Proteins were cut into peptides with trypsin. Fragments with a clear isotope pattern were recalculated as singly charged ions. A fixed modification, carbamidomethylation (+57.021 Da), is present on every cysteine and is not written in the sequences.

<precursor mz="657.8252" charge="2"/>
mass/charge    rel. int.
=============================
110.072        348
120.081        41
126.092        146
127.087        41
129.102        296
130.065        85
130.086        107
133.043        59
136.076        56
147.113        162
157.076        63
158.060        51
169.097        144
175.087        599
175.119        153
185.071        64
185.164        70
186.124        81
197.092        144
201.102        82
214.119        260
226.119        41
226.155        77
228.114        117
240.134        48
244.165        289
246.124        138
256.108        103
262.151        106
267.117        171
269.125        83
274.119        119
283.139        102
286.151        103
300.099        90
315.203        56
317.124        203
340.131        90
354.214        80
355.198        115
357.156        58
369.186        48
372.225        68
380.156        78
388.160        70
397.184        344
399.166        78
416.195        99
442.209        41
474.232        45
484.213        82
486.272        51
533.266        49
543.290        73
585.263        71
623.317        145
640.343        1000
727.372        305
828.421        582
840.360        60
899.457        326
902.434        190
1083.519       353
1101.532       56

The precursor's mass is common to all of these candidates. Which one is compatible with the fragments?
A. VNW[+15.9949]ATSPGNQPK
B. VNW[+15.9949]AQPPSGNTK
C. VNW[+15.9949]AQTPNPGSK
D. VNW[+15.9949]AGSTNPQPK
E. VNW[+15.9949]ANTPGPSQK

VNW[+15.9949]ATSPGNQPK, labeled A. Matching b and y ions: 12 for A, 6 for B, 6 for C, 8 for D and 6 for E.

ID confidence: strong, 90%
Ions assigned:
* 147.113 = y1
* 244.165 = y2
* 372.225 = y3
* 486.272 = y4
* 543.290 = y5
* 640.343 = y6
* 727.372 = y7
* 828.421 = y8
* 899.457 = y9
* 1101.532 = y10
* 214.119 = b2
* 416.195 = b3
* 129.102 = y1-18
* 130.086 = y1-17
* 226.155 = y2-18
* 354.214 = y3-18
* 355.198 = y3-17
* 623.317 = y6-17
* 1083.519 = y10-18
* 197.092 = b2-17
* 399.166 = b3-17
* 186.124 = a2
* 226.119 = int QP
* 246.124 = int W[+15.9949]A-28
* 269.125 = int PGN
* 274.119 = int W[+15.9949]A
* 317.124 = int NW[+15.9949]
* 388.160 = int NW[+15.9949]A
* 397.184 = int PGNQ